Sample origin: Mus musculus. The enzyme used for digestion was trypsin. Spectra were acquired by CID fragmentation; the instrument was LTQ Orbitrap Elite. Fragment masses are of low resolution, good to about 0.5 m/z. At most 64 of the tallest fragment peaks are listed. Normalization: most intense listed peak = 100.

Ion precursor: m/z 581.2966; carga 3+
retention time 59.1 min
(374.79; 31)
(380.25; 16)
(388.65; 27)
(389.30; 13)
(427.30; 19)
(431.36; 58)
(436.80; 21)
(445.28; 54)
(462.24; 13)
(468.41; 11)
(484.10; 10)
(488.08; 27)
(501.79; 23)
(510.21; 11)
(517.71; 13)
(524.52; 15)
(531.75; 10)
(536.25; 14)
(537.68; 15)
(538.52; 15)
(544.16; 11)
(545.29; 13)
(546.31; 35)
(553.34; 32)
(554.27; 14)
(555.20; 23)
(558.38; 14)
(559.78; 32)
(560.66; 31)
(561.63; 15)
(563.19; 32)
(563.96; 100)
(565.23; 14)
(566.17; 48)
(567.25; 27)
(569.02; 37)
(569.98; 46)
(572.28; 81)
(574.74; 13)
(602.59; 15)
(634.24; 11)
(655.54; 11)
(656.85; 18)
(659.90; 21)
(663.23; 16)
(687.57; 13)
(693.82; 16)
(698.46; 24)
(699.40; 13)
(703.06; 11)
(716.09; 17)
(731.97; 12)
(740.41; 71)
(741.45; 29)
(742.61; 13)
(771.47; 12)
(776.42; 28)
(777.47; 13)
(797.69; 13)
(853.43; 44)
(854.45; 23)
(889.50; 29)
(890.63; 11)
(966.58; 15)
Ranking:
1. (+57.02)-TEEEDDLIHTKAKR (outside chance, 25%)
Observed mass: 1740.868 Da
Labelled peaks:
- a3, 389.30
- y7 2+, 427.30
- b7 2+, 445.28
- y8 2+, 484.10
- b8 2+, 501.79
- b4, 546.31
- y6, 740.41
- y6 isotope, 741.45
- b6, 776.42
- b6 isotope, 777.47
- y7, 853.43
- y7 isotope, 854.45
- b7, 889.50
- b7 isotope, 890.63
- y8, 966.58